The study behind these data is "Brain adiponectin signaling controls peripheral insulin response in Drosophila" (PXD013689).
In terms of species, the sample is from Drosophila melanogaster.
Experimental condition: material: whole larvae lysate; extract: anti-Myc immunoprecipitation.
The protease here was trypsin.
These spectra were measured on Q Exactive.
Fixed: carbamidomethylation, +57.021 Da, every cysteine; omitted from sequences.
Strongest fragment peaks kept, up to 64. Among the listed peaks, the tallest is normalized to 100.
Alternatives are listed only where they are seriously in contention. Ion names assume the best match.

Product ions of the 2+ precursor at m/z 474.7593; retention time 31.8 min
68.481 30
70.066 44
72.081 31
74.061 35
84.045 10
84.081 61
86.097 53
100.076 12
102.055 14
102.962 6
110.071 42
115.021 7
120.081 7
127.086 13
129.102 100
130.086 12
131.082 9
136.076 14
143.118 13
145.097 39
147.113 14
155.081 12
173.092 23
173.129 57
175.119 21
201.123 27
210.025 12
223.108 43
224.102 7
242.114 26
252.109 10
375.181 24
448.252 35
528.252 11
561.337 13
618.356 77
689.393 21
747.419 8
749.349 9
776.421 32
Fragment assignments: y1+ at 175.119, y4+ at 448.252, y5+ at 561.337, y6+ at 618.356, y7+ at 689.393, y8+ at 776.421, b2+ at 173.092, b2-H2O+ at 155.081, b3-H2O+ at 242.114, a2+ at 145.097, imm(T) at 74.061, imm(L/I) at 86.097
Putative IDs:
1. ATSAGLTTAR	99%
Chemical formula: C38H69N13O15
Calculated monoisotopic mass: 947.5036 Da
Mass error: +0.5 ppm
Intensity explained: 37%
Backbone bonds with an ion: 6 of 9
Protein: tRNA (guanine(9)-N(1))-methyltransferase Trmt10A (Trmt10A, Q9VR56)
Protein's organism: Drosophila melanogaster
Residues whose order the peaks leave open: A1-T2, T7-A9